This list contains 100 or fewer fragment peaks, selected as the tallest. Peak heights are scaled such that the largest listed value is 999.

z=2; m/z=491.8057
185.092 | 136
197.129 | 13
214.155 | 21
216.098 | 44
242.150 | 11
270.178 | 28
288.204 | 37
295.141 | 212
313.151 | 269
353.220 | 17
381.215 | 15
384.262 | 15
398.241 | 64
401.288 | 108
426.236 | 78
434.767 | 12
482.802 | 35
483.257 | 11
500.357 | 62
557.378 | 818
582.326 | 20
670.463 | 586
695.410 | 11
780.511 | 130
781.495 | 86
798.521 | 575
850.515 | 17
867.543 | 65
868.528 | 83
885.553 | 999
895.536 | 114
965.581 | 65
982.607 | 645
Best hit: PSQIGVLLR, very high
Modified residues: none | Mass error: -0.3 ppm | Explained intensity: 93% | Backbone bonds with an ion: 7 of 8 | Protein's organism: Saccharomyces cerevisiae | Peptide ends: one end was not made by the enzyme | Residues the ladder does not order: L8-R9
Assigned peaks: 185.092 [b2]; 214.155 [QI-CO internal]; 216.098 [SQ internal]; 242.150 [QI internal]; 270.178 [IGV internal]; 288.204 [y2]; 295.141 [b3-H2O]; 313.151 [b3]; 384.262 [y3-NH3]; 398.241 [a4]; 401.288 [y3]; 426.236 [b4]; 434.767 [y8-NH3++]; 482.802 [prec-H2O++]; 483.257 [b5]; 500.357 [y4]; 557.378 [y5]; 582.326 [b6]; 670.463 [y6]; 695.410 [b7]; 781.495 [y7-NH3]; 798.521 [y7]; 867.543 [y8-H2O]; 868.528 [y8-NH3]; 885.553 [y8]; 982.607 [prec]

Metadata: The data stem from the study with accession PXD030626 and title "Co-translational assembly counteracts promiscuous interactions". In terms of species, the sample is from Saccharomyces cerevisiae. Conditions of this sample: material: affinity pull-down eluate. The enzyme used for digestion was trypsin. Acquired on Orbitrap Fusion Lumos. The software merged each recognised isotope cluster into one peak at charge 1.